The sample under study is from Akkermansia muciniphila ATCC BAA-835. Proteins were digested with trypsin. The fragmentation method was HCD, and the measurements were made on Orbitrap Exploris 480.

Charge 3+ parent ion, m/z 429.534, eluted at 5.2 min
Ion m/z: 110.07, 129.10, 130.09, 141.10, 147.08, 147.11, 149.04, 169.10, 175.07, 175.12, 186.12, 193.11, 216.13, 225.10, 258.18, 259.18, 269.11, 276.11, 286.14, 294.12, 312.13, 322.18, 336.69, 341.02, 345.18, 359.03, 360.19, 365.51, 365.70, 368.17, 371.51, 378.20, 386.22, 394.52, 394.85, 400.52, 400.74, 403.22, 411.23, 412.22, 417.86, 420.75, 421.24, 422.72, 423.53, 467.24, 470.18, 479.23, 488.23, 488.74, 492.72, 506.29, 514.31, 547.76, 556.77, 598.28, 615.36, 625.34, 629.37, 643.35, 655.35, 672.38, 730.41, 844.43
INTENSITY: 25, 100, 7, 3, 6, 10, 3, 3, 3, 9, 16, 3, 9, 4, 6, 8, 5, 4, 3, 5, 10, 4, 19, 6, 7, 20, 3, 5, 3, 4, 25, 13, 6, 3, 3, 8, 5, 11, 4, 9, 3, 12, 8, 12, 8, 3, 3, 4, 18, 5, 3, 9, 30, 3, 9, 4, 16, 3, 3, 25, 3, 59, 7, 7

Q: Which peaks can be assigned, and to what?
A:
m/z 147.11: y1 +K
m/z 378.20: y4 +GSS
m/z 506.29: y5 +K
m/z 643.35: y6 +H
m/z 322.18: y6^2
m/z 844.43: y9 +GGS
m/z 422.72: y9^2
m/z 488.23: y10^2 +M
m/z 556.77: y11^2 +H
m/z 371.51: y11^3
m/z 400.52: y12^3 +S
m/z 175.07: b2 +SS
m/z 312.13: b3 +H
m/z 129.10: y1-H2O
m/z 130.09: y1-NH3
m/z 216.13: y2-H2O
m/z 360.19: y4-H2O
m/z 625.34: y6-H2O
m/z 479.23: y10-H2O^2
m/z 547.76: y11-H2O^2
m/z 294.12: b3-H2O
m/z 147.08: a2
m/z 423.53: precursor-H2O^3
m/z 110.07: H immonium

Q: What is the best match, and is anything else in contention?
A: SSHMGGSHKGSSK
Match probability: 0.99